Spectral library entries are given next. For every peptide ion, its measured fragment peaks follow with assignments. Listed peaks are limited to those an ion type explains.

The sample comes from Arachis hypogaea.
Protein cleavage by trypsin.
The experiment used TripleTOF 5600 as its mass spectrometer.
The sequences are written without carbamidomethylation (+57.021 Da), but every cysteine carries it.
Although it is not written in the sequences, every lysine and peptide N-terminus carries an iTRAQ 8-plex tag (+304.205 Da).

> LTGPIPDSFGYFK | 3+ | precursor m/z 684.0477
136.077 56 imm(Y)
300.118 22 internal PDS
451.314 100 y_1
519.336 15 b_2
548.371 22 a_3
576.356 34 b_3
598.380 34 y_2
673.426 14 b_4
761.456 15 y_3
786.510 43 b_5
818.480 32 y_4
Certainty: 0.99

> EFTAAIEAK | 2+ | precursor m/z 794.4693
305.213 4 cleaved tag
434.250 12 b_1
451.312 4 y_1
522.356 4 y_2
553.336 2 a_2
581.314 6 b_2
651.401 5 y_3
664.373 1 b_3-H2O
682.370 4 b_3
753.401 3 b_4
764.482 3 y_4
824.453 3 b_5
906.550 2 y_6
937.536 3 b_6
1007.620 2 y_7
1066.584 4 b_7
1154.653 4 y_8
1587.911 100 p
Certainty: 0.99